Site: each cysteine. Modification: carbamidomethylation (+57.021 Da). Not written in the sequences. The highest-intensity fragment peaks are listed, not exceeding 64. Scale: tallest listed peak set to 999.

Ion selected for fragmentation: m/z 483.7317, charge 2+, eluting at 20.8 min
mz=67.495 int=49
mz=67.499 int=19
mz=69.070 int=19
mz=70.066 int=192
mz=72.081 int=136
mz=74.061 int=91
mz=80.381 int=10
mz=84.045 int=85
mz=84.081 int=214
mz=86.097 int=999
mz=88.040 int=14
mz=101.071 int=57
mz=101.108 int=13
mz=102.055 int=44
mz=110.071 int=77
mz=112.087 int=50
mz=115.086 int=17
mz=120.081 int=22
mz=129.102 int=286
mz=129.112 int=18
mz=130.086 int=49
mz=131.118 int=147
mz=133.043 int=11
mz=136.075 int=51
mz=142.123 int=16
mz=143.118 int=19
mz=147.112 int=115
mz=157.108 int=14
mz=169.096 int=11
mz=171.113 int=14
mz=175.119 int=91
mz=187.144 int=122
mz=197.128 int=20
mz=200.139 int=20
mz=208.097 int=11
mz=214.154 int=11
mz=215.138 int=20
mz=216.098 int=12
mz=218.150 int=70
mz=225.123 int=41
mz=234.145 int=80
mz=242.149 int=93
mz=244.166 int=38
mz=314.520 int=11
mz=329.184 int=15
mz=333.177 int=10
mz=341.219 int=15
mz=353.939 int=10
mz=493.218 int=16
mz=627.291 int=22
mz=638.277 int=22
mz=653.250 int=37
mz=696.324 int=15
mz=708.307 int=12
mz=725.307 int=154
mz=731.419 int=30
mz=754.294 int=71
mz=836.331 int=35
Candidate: IQSSSMDAK [99%]
PTMs: none; Mass error: +0.1 ppm; Intensity explained: 58%; Backbone bonds with an ion: 5 of 8; Organism: Homo sapiens; Observed mass: 965.449 Da; Order not shown by the fragments: I1-Q2, S4-M6
Fragment matches: immonium Q-NH3 at 84.05 | immonium K-NH3 at 84.08 | immonium L/I at 86.10 | immonium D at 88.04 | immonium Q at 101.07 | immonium K at 101.11 | y1-H2O+ at 129.10 | y1-NH3+ at 130.09 | y1+ at 147.11 | y2-H2O+ at 200.14 | a2+ at 214.15 | int QS at 216.10 | y2+ at 218.15 | b2-NH3+ at 225.12 | b2+ at 242.15 | b3+ at 329.18 | y3+ at 333.18 | y6+ at 638.28 | y7+ at 725.31 | y8-NH3+ at 836.33

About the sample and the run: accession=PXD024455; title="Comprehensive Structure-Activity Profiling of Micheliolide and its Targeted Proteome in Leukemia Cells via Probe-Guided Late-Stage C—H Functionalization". Organism(s): Homo sapiens. Sample details: strain: M9-ENL1; material: cell lysate; extract: neutravidin pull-down with biotinylated micheliolide probe. Digestion protease: trypsin. Instrument = Q Exactive Plus; fragmentation = HCD.